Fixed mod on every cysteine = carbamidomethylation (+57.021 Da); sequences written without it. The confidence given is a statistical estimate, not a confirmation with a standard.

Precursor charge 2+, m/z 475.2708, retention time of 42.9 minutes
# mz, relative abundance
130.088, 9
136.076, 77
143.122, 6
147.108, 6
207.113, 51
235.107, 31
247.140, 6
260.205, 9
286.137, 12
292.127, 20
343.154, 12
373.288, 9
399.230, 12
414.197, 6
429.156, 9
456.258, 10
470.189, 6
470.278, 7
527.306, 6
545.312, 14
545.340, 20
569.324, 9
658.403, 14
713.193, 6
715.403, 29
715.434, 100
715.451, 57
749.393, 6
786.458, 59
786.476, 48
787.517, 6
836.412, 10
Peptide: YAGIGDIIK (99%)
Modified residues: none
Calculated mass: 948.5280 Da
Error: -1.0 ppm
Bond coverage: 5 of 8
Measured neutral mass: 948.527 Da
Order not shown by the fragments: G5-D6, I7-K9
Labelled peaks:
373.288  y3
545.340  y5
658.403  y6
715.434  y7
786.476  y8
235.107  b2
292.127  b3
130.088  y1-NH3
207.113  a2
136.076  imm. Y

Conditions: Digestion was done with trypsin. The instrument was Orbitrap Fusion.